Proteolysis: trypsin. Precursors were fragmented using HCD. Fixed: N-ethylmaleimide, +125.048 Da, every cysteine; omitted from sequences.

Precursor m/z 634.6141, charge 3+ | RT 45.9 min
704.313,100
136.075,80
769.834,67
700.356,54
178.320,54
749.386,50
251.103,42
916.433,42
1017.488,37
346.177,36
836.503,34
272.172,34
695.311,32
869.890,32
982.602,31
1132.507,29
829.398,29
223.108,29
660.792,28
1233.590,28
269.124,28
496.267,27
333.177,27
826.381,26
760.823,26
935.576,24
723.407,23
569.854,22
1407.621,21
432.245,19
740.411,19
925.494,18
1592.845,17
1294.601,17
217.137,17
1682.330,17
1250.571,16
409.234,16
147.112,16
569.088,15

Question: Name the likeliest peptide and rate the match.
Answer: YSIMSSTDTSEGFSHPR (prob. 0.99)

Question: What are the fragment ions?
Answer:
imm. Y 136.075
a2 223.108
b2 251.103
y2 272.172
b3-H2O 346.177
y3 409.234
y4 496.267
y12^2 660.792
y13-H2O^2 695.311
y6 700.356
y13^2 704.313
y14-H2O^2 760.823
y14^2 769.834
y15^2 826.381
y7 829.398
y16^2 869.890
y8 916.433
y9 1017.488
y10 1132.507
y13 1407.621
Likely also present: ERPIGGILVGEK/2 at m/z 634.37, with y1 147.112, y3 333.177, y4 432.245, b8 836.503, b9 935.576, y10 982.602